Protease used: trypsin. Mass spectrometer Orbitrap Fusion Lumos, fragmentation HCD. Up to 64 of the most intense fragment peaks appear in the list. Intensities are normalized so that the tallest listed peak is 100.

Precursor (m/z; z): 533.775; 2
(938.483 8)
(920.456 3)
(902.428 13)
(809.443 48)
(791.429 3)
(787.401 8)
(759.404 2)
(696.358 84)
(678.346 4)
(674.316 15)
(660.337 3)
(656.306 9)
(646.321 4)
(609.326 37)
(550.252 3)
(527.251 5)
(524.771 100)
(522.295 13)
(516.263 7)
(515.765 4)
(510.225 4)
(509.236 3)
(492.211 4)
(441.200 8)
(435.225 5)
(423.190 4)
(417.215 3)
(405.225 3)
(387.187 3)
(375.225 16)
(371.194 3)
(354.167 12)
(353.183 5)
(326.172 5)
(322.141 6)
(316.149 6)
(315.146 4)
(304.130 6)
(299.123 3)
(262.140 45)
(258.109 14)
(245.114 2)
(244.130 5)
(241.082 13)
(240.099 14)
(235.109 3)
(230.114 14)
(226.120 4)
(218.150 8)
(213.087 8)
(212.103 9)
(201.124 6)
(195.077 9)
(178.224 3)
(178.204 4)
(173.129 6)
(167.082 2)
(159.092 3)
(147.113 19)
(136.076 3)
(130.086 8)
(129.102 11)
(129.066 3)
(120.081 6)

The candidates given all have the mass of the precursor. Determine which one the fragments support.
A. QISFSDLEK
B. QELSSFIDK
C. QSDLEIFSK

Answer: B
Count of matched b and y ions: 2 for A, 11 for B and 2 for C.

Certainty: confident, 99%
Ion assignments: [(147.113, "y1"), (262.140, "y2"), (375.225, "y3"), (522.295, "y4"), (609.326, "y5"), (696.358, "y6"), (809.443, "y7"), (405.225, "y7^2+"), (938.483, "y8"), (258.109, "b2"), (371.194, "b3"), (129.102, "y1-H2O"), (130.086, "y1-NH3"), (244.130, "y2-H2O"), (245.114, "y2-NH3"), (678.346, "y6-H2O"), (791.429, "y7-H2O"), (240.099, "b2-H2O"), (241.082, "b2-NH3"), (353.183, "b3-H2O"), (354.167, "b3-NH3"), (441.200, "b4-NH3"), (527.251, "b5-H2O"), (674.316, "b6-H2O"), (787.401, "b7-H2O"), (902.428, "b8-H2O"), (230.114, "a2"), (524.771, "parent-H2O^2+"), (173.129, "LS-CO internal"), (201.124, "LS internal"), (235.109, "SF internal"), (304.130, "SSF-H2O internal"), (322.141, "SSF internal"), (435.225, "LSSF internal"), (120.081, "F immonium")]